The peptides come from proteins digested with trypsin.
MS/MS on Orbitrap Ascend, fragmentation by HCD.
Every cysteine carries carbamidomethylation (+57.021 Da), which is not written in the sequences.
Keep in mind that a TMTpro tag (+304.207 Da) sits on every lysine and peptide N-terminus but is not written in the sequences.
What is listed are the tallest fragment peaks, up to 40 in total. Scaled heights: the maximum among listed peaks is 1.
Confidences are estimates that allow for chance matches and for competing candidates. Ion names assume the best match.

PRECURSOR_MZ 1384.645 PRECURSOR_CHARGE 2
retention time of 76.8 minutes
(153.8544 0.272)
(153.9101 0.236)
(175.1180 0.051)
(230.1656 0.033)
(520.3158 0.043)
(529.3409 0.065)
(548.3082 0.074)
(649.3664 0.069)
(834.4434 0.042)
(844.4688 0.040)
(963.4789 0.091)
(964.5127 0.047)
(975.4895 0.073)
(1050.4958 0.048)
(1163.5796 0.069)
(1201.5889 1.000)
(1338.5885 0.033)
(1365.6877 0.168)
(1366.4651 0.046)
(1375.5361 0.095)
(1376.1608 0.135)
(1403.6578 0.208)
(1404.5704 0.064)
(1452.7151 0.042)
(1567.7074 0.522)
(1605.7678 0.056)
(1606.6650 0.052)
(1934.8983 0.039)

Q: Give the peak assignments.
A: y1+ +R = 175.12, y4+ +LLQ = 529.34, y6+ +WE = 844.47, y7+ +M = 975.49, y9+ +PE = 1201.59, y11+ +SD = 1403.66, y16+ = 1934.90, b2+ +GW = 548.31, b3+ +T = 649.37, b5+ +GQ = 834.44, b6+ +E = 963.48, b7+ +S = 1050.50, b8+ +L = 1163.58, b10+ +SD = 1365.69, b11+ +S = 1452.72, b12+ +D = 1567.71, a2+ = 520.32, prec-NH3++ = 1376.16

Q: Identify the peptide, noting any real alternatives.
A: GWTGQESLSDSDPEMWELLQR
Probability correct: 99%
Other possibilities: none

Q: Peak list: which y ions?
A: y1, y4, y6, y7, y9, y11 and y16.

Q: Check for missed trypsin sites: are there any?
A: Missed cleavages: none.

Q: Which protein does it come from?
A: Serine hydroxymethyltransferase, mitochondrial (SHMT2, P34897, Homo sapiens), residues 42 to 62.